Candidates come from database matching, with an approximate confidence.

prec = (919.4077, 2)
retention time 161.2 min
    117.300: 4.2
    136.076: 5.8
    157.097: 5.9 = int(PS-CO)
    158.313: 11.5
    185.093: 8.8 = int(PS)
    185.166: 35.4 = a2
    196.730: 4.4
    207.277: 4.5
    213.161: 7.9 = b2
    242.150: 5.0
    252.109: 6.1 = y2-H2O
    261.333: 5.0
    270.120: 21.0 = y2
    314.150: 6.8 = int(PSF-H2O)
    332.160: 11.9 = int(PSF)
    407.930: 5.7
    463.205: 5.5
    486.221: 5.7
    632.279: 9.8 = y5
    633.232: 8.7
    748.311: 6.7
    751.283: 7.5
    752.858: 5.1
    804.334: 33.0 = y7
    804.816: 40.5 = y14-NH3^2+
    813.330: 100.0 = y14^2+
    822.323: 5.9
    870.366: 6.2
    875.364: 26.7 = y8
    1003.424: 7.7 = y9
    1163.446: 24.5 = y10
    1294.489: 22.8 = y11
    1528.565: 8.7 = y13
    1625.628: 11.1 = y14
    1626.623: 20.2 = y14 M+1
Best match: VIPSFMC[+57.0215]QAGDFTNHN
Estimated confidence: very strong
Precursor error: +4.6 ppm; Source protein: Peptidyl-prolyl cis-trans isomerase F, mitochondrial (PPIF, P30405); Protein positions: 98-113; Organism: Homo sapiens; Stretches of unproven order: V1-I2, S4-F5, G10-D11, F12-N14, H15-N16

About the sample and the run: The sample originates from Homo sapiens. For these spectra the fragmentation method was HCD.